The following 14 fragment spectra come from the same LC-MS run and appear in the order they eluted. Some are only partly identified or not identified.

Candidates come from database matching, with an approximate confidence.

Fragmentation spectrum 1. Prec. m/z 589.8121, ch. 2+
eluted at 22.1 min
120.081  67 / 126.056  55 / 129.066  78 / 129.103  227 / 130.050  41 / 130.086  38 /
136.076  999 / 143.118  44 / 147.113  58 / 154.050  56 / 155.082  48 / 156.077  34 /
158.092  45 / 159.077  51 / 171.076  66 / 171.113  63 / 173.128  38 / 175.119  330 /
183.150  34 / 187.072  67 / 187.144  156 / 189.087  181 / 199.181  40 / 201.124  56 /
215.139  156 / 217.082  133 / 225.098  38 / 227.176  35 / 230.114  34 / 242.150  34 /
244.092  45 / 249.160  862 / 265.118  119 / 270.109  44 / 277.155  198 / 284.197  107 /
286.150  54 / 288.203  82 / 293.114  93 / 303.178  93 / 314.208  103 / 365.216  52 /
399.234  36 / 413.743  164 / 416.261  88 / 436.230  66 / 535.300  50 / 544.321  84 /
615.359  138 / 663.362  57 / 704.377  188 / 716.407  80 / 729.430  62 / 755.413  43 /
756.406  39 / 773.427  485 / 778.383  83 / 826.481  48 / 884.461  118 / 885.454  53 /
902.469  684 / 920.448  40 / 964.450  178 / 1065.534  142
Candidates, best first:
* IYEGTAQIQR, probability 99%
Share of listed intensity explained: 61%
Taxon: Mus musculus
Annotated peaks: {"175.119": "y1 +R", "303.178": "y2 +Q", "416.261": "y3 +I", "544.321": "y4 +Q", "615.359": "y5 +A", "716.407": "y6 +T", "773.427": "y7 +G", "902.469": "y8 +E", "1065.534": "y9 +Y", "277.155": "b2 +IY", "158.092": "y1-NH3", "286.150": "y2-NH3", "399.234": "y3-NH3", "755.413": "y7-H2O", "756.406": "y7-NH3", "884.461": "y8-H2O", "249.160": "a2", "159.077": "int(GT)", "187.072": "int(EG)", "230.114": "int(GTA)", "242.150": "int(QI)", "265.118": "int(YE-CO)", "293.114": "int(YE)", "136.076": "Y immonium"}

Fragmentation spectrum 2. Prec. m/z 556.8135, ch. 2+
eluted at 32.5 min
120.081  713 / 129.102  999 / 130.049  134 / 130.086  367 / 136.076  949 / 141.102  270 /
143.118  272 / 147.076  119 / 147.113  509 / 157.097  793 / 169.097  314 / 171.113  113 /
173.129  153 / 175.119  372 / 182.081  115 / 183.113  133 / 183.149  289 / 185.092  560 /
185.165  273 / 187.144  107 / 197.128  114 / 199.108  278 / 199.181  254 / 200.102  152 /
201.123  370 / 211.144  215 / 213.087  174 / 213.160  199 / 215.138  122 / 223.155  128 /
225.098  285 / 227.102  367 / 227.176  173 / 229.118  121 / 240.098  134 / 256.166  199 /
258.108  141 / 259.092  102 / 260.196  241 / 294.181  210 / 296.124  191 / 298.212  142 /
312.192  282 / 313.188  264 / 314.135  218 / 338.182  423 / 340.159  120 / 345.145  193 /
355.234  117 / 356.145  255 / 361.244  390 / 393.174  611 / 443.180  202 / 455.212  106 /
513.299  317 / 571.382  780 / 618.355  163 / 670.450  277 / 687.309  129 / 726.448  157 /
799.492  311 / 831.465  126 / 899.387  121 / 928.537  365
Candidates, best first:
* SPEEVPITLK, probability 99%
Share of listed intensity explained: 41%
Taxon: Mus musculus
Annotated peaks: {"147.113": "y1 +K", "260.196": "y2 +L", "361.244": "y3 +T", "571.382": "y5 +PI", "670.450": "y6 +V", "799.492": "y7 +E", "928.537": "y8 +E", "513.299": "y9(2+) +P", "185.092": "b2 +SP", "314.135": "b3 +E", "443.180": "b4 +E", "129.102": "y1-H2O", "130.086": "y1-NH3", "296.124": "b3-H2O", "157.097": "a2", "294.181": "int(PIT-H2O)", "312.192": "int(PIT)", "356.145": "int(PEE)", "455.212": "int(PEEV)"}

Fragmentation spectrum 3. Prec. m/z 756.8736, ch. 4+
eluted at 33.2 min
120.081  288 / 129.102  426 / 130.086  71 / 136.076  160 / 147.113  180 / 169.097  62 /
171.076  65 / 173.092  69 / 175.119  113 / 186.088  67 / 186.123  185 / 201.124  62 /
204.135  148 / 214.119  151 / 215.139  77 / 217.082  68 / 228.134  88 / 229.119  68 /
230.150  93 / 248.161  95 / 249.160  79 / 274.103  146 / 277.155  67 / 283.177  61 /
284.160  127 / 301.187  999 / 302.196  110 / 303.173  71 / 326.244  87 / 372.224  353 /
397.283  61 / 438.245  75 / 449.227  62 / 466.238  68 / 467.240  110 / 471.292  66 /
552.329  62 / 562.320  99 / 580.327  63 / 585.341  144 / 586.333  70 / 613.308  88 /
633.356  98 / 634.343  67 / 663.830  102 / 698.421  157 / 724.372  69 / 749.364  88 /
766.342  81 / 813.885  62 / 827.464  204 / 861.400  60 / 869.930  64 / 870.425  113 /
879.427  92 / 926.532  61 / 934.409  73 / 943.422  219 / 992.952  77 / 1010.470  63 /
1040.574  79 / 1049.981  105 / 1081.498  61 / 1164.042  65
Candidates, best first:
* KNHKEEMSQLTGQN[+0.9840]SGDVNVEINVAPGK, probability 90%
* KNHKEEMSQLTGQ[+0.9840]NSGDVNVEINVAPGK, probability 5%
Share of listed intensity explained: 63%
Taxon: Homo sapiens
Annotated peaks under the best match: {"147.113": "y1 +K", "204.135": "y2 +G", "301.187": "y3 +P", "372.224": "y4 +A", "471.292": "y5 +V", "585.341": "y6 +N", "698.421": "y7 +I", "827.464": "y8 +E", "926.532": "y9 +V", "1040.574": "y10 +N", "613.308": "b10(2+)", "663.830": "b11(2+) +T", "813.885": "b14(2+) +GQN[+0.9840]", "943.422": "b17(2+) +SGD", "992.952": "b18(2+) +V", "1049.981": "b19(2+) +N", "1164.042": "b21(2+) +VE", "129.102": "y1-H2O", "130.086": "y1-NH3", "186.123": "y2-H2O", "283.177": "y3-H2O", "284.160": "y3-NH3", "749.364": "b6-NH3", "879.427": "b7-H2O", "934.409": "b17-H2O(2+)", "169.097": "int(AP)", "186.088": "int(GQ)", "201.124": "int(VE-CO)", "214.119": "int(VN)", "215.139": "int(LT)", "228.134": "int(IN)", "229.119": "int(VE)"}

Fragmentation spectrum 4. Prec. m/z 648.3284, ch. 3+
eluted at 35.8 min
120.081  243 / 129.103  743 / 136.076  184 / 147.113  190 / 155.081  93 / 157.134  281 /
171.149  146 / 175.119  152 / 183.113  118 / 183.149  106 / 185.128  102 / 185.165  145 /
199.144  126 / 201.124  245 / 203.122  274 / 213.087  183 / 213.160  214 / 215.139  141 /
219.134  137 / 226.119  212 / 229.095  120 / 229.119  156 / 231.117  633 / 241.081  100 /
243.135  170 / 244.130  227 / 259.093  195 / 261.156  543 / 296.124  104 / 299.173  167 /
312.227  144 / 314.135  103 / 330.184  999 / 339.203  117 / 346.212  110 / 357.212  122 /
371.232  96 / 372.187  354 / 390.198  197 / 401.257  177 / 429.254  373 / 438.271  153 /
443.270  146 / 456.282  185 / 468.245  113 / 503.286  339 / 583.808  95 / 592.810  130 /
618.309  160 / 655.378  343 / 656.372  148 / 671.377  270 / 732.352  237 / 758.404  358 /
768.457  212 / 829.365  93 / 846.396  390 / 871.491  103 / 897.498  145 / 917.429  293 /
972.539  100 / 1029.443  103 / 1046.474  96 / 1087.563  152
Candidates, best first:
* LDKVQALEEANNDLENK, probability 99%
Share of listed intensity explained: 43%
Taxon: Homo sapiens
Annotated peaks: {"147.113": "y1 +K", "261.156": "y2 +N", "390.198": "y3 +E", "503.286": "y4 +L", "618.309": "y5 +D", "732.352": "y6 +N", "846.396": "y7 +N", "917.429": "y8 +A", "1046.474": "y9 +E", "229.119": "b2 +LD", "357.212": "b3 +K", "456.282": "b4 +V", "655.378": "b6 +QA", "768.457": "b7 +L", "897.498": "b8 +E", "129.103": "y1-H2O", "244.130": "y2-NH3", "372.187": "y3-H2O", "829.365": "y7-NH3", "1029.443": "y9-NH3", "339.203": "b3-H2O", "438.271": "b4-H2O", "201.124": "a2", "299.173": "int(VQA)"}

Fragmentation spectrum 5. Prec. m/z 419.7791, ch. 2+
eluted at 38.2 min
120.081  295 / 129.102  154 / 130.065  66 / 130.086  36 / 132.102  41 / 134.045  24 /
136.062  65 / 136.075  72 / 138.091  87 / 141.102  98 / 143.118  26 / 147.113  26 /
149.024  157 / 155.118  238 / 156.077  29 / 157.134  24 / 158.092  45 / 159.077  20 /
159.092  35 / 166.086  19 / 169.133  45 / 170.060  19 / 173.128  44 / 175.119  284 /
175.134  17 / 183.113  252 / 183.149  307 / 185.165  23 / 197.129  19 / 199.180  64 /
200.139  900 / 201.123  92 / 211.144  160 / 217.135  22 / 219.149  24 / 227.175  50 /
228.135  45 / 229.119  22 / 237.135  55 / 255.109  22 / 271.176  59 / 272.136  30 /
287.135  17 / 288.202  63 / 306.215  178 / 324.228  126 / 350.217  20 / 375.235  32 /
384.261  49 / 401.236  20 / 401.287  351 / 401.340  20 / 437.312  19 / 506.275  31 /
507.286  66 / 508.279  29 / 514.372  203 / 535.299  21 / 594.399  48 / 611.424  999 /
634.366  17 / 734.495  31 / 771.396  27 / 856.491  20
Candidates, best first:
* LGGPLLLR, probability 98%
Share of listed intensity explained: 61%
Taxon: Mus musculus
Annotated peaks: {"175.119": "y1 +R", "288.202": "y2 +L", "401.287": "y3 +L", "514.372": "y4 +L", "611.424": "y5 +P", "306.215": "y5(2+)", "228.135": "b3 +LGG", "158.092": "y1-NH3", "271.176": "y2-NH3", "384.261": "y3-NH3", "594.399": "y5-NH3", "143.118": "a2", "200.139": "a3", "183.149": "int(PL-CO)", "199.180": "int(LL-CO)", "211.144": "int(PL)", "227.175": "int(LL)", "324.228": "int(PLL)", "437.312": "int(PLLL)"}

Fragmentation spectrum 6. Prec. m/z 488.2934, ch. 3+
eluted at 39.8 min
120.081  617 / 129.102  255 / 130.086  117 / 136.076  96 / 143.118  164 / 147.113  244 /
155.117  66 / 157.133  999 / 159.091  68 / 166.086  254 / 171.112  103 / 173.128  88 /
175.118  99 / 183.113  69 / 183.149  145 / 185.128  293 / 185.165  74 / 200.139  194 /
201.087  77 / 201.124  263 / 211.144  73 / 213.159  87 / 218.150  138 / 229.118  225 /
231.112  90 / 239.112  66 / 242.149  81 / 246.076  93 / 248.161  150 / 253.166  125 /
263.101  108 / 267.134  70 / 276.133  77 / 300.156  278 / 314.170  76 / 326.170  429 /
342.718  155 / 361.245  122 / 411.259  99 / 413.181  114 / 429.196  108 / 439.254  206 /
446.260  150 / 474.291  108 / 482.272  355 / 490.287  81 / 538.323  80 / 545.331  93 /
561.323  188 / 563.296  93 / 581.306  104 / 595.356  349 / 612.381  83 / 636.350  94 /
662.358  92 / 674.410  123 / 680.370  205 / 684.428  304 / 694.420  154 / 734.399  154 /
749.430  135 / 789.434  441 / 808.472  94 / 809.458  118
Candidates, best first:
* GLTHTAVVPLDLVK, probability 85%
* something else, probability 15%
Share of listed intensity explained: 19%
Taxon: Mus musculus
Annotated peaks: {"147.113": "y1 +K", "474.291": "y4 +DLV", "684.428": "y6 +PL", "342.718": "y6(2+)", "171.112": "b2 +GL", "581.306": "b6", "680.370": "b7 +V", "129.102": "y1-H2O", "130.086": "y1-NH3", "694.420": "y13-H2O(2+)", "563.296": "b6-H2O", "662.358": "b7-H2O", "143.118": "a2"}

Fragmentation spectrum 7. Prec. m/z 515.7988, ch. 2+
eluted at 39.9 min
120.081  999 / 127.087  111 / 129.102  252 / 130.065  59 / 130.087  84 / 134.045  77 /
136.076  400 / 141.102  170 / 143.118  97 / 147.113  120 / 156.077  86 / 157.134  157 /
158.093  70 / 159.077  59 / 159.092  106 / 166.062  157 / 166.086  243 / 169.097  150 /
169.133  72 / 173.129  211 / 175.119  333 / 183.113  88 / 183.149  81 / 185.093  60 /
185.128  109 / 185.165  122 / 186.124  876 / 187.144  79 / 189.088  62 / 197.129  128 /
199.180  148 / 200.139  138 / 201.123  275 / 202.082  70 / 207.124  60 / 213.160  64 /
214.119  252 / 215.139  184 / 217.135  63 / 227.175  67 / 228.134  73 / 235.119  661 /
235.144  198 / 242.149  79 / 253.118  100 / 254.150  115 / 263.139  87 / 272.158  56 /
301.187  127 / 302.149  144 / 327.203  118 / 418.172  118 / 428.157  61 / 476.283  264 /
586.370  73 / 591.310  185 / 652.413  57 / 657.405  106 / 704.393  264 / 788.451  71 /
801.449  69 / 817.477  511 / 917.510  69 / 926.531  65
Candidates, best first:
* NVLLDTLSR, probability 99%
Share of listed intensity explained: 27%
Taxon: Mus musculus
Annotated peaks: {"175.119": "y1 +R", "476.283": "y4 +TLS", "591.310": "y5 +D", "704.393": "y6 +L", "817.477": "y7 +L", "214.119": "b2 +NV", "327.203": "b3 +L", "158.093": "y1-NH3", "186.124": "a2"}

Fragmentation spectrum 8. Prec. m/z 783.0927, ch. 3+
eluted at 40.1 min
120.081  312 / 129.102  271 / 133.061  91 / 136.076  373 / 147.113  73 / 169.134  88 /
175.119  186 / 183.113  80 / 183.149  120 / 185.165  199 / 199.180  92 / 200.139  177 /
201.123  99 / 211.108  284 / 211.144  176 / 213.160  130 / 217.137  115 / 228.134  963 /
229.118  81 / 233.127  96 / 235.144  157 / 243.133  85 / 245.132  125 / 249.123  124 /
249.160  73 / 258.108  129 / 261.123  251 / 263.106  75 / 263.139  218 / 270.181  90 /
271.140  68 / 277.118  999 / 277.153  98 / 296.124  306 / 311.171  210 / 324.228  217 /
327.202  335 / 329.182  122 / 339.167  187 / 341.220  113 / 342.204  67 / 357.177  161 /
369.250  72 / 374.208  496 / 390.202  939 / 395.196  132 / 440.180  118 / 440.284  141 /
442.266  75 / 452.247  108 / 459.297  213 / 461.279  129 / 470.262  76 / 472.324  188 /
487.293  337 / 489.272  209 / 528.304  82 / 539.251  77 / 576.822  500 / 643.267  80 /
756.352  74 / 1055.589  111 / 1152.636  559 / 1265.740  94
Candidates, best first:
* VQVIDEQGNVLPPGKEGDIAIR, probability 90%
Share of listed intensity explained: 29%
Taxon: Mus musculus
Annotated peaks: {"175.119": "y1 +R", "472.324": "y4 +IAI", "1055.589": "y10", "1152.636": "y11 +P", "576.822": "y11(2+)", "228.134": "b2 +VQ", "327.202": "b3 +V", "440.284": "b4 +I", "211.108": "b2-NH3", "200.139": "a2", "271.140": "int(GNV)", "341.220": "int(QVI)", "357.177": "int(GDIA)"}

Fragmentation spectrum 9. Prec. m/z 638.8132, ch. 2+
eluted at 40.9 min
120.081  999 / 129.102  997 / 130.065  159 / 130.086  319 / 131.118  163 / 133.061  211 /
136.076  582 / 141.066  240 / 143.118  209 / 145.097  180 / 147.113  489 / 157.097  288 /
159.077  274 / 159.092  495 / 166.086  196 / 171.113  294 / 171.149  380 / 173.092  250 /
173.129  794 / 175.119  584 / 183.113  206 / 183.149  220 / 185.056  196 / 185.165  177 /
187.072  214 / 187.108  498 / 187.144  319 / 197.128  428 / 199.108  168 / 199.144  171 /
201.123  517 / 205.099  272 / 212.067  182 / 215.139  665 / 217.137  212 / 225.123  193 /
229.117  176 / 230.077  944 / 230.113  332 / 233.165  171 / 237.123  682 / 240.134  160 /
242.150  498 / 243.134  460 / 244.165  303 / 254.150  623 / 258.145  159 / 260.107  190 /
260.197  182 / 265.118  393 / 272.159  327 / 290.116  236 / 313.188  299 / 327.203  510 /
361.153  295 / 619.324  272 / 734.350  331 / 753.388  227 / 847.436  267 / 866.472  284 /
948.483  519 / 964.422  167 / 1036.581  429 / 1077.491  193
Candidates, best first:
* DNVTLDMELAR, probability 90%
Share of listed intensity explained: 14%
Taxon: Mus musculus
Annotated peaks: {"175.119": "y1 +R", "619.324": "y5", "734.350": "y6 +D", "847.436": "y7 +L", "948.483": "y8 +T", "230.077": "b2 +DN", "212.067": "b2-H2O"}

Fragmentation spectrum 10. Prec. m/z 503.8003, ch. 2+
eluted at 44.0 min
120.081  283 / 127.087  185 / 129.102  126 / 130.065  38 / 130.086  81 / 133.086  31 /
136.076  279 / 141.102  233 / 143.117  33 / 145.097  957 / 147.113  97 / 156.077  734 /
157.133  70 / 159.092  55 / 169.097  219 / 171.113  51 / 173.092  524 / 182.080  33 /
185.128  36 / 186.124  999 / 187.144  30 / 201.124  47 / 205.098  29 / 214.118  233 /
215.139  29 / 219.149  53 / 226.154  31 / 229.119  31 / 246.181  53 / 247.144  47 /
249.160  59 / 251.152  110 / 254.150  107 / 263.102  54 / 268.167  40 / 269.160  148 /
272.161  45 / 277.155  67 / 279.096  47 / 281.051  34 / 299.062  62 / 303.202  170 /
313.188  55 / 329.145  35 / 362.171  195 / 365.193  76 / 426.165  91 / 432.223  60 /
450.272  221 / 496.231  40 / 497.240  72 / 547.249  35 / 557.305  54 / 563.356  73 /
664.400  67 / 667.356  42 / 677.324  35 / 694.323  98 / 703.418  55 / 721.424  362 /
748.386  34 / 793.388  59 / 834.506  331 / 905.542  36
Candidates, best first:
* TALGTIFGVK, probability 99%
Share of listed intensity explained: 42%
Taxon: Mus musculus
Annotated peaks: {"147.113": "y1 +K", "246.181": "y2 +V", "303.202": "y3 +G", "450.272": "y4 +F", "563.356": "y5 +I", "664.400": "y6 +T", "721.424": "y7 +G", "834.506": "y8 +L", "905.542": "y9 +A", "173.092": "b2 +TA", "129.102": "y1-H2O", "130.086": "y1-NH3", "703.418": "y7-H2O", "268.167": "b3-H2O", "145.097": "a2", "254.150": "int(LGT-H2O)", "272.161": "int(LGT)", "120.081": "F immonium"}

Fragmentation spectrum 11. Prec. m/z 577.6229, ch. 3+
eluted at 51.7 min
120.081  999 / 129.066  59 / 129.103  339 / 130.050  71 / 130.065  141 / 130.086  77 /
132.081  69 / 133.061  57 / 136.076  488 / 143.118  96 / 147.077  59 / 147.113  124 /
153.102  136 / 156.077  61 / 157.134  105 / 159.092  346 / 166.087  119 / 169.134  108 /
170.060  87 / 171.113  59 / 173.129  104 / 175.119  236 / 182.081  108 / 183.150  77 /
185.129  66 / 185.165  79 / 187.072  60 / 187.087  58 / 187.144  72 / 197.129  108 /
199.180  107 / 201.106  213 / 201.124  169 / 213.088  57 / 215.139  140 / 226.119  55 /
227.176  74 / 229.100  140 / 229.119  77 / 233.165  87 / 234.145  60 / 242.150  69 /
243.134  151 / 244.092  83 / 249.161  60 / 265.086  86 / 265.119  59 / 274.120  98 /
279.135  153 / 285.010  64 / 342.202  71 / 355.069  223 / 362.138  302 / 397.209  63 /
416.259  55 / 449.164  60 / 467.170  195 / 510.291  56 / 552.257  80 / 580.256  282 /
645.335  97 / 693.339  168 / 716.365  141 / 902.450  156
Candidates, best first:
* IEVMNEIWANDQIR, probability 95%
Share of listed intensity explained: 16%
Taxon: Mus musculus
Annotated peaks: {"175.119": "y1 +R", "416.259": "y3 +QI", "645.335": "y5 +ND", "716.365": "y6 +A", "902.450": "y7 +W", "243.134": "b2 +IE", "342.202": "b3 +V", "215.139": "a2", "159.092": "W immonium"}

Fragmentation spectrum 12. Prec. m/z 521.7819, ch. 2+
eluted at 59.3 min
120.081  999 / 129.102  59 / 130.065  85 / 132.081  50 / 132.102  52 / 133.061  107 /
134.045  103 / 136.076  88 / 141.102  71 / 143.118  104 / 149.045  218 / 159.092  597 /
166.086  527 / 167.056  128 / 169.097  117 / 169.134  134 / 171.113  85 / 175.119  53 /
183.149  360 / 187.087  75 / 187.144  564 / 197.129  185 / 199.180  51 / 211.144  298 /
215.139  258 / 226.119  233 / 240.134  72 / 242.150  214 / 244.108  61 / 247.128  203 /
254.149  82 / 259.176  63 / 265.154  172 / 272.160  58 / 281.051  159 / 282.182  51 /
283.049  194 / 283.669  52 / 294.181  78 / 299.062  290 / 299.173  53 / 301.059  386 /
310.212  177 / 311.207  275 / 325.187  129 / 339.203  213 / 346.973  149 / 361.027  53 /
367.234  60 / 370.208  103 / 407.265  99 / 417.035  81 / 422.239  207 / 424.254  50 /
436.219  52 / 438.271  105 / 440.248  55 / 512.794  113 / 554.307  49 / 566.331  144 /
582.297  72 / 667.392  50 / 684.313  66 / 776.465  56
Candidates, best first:
* LGWPAGITLD, probability 50%
* something else, probability 50%
Annotated peaks: {"134.045": "y1 +D", "247.128": "y2 +L", "171.113": "b2 +LG", "582.297": "b6", "143.118": "a2", "554.307": "a6", "159.092": "W immonium"}

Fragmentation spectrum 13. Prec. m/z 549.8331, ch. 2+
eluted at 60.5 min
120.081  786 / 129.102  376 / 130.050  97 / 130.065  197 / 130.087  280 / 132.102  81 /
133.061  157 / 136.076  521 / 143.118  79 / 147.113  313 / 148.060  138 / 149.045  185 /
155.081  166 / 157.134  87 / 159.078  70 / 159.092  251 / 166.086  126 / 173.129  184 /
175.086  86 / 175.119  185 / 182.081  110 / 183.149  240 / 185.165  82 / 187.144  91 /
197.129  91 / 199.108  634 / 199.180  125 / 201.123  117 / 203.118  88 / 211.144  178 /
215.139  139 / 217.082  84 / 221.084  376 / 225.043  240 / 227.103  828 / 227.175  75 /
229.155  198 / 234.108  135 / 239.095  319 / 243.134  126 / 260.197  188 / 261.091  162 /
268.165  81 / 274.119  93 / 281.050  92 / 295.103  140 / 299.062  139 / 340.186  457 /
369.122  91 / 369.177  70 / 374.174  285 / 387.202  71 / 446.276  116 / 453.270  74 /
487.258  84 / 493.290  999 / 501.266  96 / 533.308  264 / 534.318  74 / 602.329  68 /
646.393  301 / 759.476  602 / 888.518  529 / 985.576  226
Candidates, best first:
* IPELLSWLK, probability 99%
Share of listed intensity explained: 39%
Taxon: Mus musculus
Annotated peaks: {"147.113": "y1 +K", "260.197": "y2 +L", "446.276": "y3 +W", "533.308": "y4 +S", "646.393": "y5 +L", "759.476": "y6 +L", "888.518": "y7 +E", "985.576": "y8 +P", "493.290": "y8(2+)", "211.144": "b2 +IP", "340.186": "b3 +E", "453.270": "b4 +L", "129.102": "y1-H2O", "130.087": "y1-NH3", "183.149": "a2", "387.202": "int(LSW)", "159.092": "W immonium"}

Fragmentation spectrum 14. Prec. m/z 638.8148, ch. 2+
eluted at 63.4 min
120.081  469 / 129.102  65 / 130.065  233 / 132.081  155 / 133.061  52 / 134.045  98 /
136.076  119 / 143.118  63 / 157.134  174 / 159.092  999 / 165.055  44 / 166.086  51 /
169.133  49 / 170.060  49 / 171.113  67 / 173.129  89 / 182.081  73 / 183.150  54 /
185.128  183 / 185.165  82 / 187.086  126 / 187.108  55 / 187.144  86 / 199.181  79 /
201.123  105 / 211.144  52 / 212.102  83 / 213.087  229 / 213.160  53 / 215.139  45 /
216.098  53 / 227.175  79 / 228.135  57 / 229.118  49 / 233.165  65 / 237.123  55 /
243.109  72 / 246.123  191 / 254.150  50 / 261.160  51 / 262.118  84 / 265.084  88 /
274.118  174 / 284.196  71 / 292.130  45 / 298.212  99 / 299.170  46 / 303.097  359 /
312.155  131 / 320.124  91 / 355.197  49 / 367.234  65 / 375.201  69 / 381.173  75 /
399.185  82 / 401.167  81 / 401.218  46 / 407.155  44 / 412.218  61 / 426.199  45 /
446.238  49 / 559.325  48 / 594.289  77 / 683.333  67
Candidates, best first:
* LALFNPDVSWD, probability 70%
* something else, probability 30%
Annotated peaks: {"134.045": "y1 +D", "320.124": "y2 +W", "407.155": "y3 +S", "185.128": "b2 +LA", "298.212": "b3 +L", "559.325": "b5 +FN", "157.134": "a2", "312.155": "int(PDV)", "375.201": "int(LFN)", "399.185": "int(PDVS)", "426.199": "int(NPDV)", "446.238": "int(ALFN)", "120.081": "F immonium", "159.092": "W immonium"}

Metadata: The analysed material came from Mus musculus. Kidney mitochondrial membranes (20 µg) digested with trypsin in 0.5% deoxycholate for 48 h; deoxycholate removed by ethyl acetate extraction; nano C18 reverse-phase LC, 84 min gradient; Q Exactive Plus, HCD top-10 DDA, label-free. Sample details: material: kidney mitochondrial membranes; genotype: Ndufs4 knockout (-/-); health: Leigh syndrome model; time: age 4-5 weeks. The proteins were cleaved with trypsin. How were the ions fragmented? By HCD.